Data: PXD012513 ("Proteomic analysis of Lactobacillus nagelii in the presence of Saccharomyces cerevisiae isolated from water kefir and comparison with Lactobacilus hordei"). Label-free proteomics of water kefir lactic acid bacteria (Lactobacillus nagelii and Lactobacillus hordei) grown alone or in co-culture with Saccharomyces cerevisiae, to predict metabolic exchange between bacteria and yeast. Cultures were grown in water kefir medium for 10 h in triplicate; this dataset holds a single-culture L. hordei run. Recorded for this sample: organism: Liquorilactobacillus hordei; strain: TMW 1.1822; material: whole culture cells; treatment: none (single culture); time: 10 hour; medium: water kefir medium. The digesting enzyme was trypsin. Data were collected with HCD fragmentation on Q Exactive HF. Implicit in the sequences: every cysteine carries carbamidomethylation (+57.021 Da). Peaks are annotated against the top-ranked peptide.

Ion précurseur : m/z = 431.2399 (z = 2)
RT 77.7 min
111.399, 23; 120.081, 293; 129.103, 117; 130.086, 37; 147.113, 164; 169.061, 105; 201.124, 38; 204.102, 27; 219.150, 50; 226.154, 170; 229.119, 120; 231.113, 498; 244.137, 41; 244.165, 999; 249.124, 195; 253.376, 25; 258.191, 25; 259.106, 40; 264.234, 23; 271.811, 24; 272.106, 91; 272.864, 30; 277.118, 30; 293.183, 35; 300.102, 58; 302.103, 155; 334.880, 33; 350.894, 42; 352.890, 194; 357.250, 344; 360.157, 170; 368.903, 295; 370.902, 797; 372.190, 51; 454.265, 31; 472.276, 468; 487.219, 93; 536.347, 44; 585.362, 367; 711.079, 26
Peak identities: 147.113 -> y1, 244.165 -> y2, 357.250 -> y3, 472.276 -> y4, 585.362 -> y5, 293.183 -> y5++, 277.118 -> b2, 129.103 -> y1-H2O, 130.086 -> y1-NH3, 226.154 -> y2-H2O, 454.265 -> y4-H2O, 259.106 -> b2-H2O, 372.190 -> b3-H2O, 487.219 -> b4-H2O, 249.124 -> a2, 201.124 -> int. LD-CO, 229.119 -> int. LD, 120.081 -> imm F
What it could be:
1. EFLDLPK [0.99]
Modified residues: none
Molecular formula: C41H64N8O12
Calculated monoisotopic mass: 860.4644 Da
From protein: Pyridine nucleotide-disulfide oxidoreductase (BSQ49_09190, A0A3Q8CKN7)
Residues: 156-162
Protein's organism: Liquorilactobacillus hordei
Neutral mass: 860.465 Da